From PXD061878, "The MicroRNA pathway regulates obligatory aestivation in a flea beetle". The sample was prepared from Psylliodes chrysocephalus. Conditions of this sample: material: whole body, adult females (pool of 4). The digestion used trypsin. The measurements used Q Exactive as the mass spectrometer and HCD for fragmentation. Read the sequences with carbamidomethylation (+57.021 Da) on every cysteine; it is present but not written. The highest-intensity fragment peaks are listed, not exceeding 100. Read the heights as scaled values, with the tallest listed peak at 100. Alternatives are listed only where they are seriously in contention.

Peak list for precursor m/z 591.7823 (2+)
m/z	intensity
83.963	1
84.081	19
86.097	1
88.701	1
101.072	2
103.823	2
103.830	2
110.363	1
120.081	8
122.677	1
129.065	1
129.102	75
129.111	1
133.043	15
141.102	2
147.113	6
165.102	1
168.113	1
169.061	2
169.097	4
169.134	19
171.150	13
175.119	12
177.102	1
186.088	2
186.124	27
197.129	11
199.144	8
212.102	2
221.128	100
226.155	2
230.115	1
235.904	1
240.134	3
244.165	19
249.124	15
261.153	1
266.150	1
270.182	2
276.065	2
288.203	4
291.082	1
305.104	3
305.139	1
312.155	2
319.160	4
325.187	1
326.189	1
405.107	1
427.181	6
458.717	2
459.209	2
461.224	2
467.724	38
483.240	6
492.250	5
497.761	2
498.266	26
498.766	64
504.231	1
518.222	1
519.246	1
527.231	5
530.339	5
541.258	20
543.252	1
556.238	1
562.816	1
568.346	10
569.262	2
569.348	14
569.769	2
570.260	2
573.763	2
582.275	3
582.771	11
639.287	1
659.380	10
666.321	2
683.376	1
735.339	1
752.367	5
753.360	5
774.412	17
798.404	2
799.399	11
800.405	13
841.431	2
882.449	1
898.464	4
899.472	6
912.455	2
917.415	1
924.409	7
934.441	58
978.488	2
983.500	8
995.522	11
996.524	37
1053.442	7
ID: TFCDENKLR
Chance of being right: 99%
Mods: only the fixed ones | Mass error: +0.1 ppm | Matched intensity: 39% | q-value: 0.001 | Source protein: Uncharacterized protein (PSYICH_LOCUS75, A0A9P0G6J4) | Protein positions: 39-47 | Species: Psylliodes chrysocephalus | Observed mass: 1181.550 Da | Order taken from the database: N6-K7
Fragment annotation: 221.128: a2; 934.441: y7; 467.724: y7^2; 541.258: y8^2; 84.081: Imm-K-NH3; 774.412: y6; 133.043: Imm-C(cam); 249.124: b2; 175.119: y1; 582.771: precursor-H2O^2; 659.380: y5; 120.081: Imm-F; 530.339: y4; 288.203: y2; 459.209: y7-NH3^2; 458.717: y7-H2O^2; 86.097: Imm-L/I; 917.415: y7-NH3; 405.107: internal CDE